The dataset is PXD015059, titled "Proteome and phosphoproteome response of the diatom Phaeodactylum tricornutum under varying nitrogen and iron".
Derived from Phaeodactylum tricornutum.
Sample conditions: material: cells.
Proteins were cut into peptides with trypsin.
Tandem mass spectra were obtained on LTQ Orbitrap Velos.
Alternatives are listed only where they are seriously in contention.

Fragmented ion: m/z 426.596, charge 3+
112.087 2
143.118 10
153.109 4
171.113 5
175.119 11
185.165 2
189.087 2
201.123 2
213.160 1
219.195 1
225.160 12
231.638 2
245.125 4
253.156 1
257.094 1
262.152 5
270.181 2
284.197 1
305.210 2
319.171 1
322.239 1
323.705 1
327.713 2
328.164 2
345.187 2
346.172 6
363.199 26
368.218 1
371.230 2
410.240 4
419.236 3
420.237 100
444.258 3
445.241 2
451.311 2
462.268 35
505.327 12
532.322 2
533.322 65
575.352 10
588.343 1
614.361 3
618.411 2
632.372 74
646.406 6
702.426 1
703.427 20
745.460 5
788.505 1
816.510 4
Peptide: [+304.2054]-DIIGLVTSR (0.99)
PTMs: an iTRAQ 8-plex tag on the N-terminus; Elemental formula: C49[13C]7H100N15[15N]O17; Monoisotopic mass: 1276.7658 Da; Source protein: Delta-1-pyrroline-5-carboxylate synthase (P5CS, B7GBH2); Taxon: Phaeodactylum tricornutum; Neutral mass: 1276.766 Da
Assignments: [(112.087, "imm(R-NH3)"), (143.118, "int. IG-CO"), (171.113, "int. IG"), (175.119, "y1+"), (185.165, "int. LV-CO"), (189.087, "int. TS"), (201.123, "int. VT"), (213.160, "int. LV"), (231.638, "y4++"), (245.125, "y2-NH3+"), (262.152, "y2+"), (270.181, "int. GLV"), (284.197, "int. IIG"), (305.210, "cleaved tag"), (345.187, "y3-H2O+"), (346.172, "y3-NH3+"), (363.199, "y3+"), (371.230, "int. GLVT"), (420.237, "b1+"), (444.258, "y4-H2O+"), (445.241, "y4-NH3+"), (462.268, "y4+"), (505.327, "a2+"), (533.322, "b2+"), (575.352, "y5+"), (614.361, "y6-H2O+"), (618.411, "a3+"), (632.372, "y6+"), (646.406, "b3+"), (703.427, "b4+"), (745.460, "y7+"), (816.510, "b5+")]